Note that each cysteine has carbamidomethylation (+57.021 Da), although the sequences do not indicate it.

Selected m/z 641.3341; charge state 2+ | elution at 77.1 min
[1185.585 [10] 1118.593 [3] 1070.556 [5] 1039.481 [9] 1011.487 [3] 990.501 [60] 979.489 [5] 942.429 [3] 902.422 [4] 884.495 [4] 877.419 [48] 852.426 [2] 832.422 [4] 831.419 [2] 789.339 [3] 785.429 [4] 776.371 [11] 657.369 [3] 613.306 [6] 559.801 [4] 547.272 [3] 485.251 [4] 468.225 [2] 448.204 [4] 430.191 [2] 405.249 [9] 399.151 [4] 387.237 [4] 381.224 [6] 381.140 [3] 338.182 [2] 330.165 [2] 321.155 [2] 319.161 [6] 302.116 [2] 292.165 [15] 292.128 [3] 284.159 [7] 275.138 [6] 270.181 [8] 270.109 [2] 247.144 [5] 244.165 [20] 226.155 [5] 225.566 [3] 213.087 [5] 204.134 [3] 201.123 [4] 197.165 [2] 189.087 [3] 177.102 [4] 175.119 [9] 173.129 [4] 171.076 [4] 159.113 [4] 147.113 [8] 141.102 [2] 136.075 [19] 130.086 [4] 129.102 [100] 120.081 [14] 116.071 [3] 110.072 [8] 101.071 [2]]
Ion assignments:
- 101.071: imm Q
- 120.081: imm F
- 136.075: imm Y
- 175.119: y1
- 275.138: b2-NH3
- 292.128: internal YQ
- 292.165: b2
- 321.155: y2-NH3
- 338.182: y2
- 387.237: b3-H2O
- 405.249: b3
- 468.225: y3-NH3
- 485.251: y3
- 559.801: y8^2
- 613.306: y4
- 776.371: y5
- 877.419: y6
- 990.501: y7
- 1118.593: y8
What it could be: {"YKITYQFYR": "99%"}
Chemical formula: C63H88N14O15 | Error: -1.3 ppm | Bond coverage: 8 of 8 | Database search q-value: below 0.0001

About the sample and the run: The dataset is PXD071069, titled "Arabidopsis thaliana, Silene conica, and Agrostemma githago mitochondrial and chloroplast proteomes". Recorded for this sample: organism: Arabidopsis thaliana; strain: Col-0; material: purified chloroplasts from rosette leaves; time: about 9 weeks after sowing; medium: potting mix, short day (10 h light); extract: PreOmics iST lysis, S-trap tryptic digest. The protease here was trypsin. MS/MS on Q Exactive HF, fragmentation by HCD.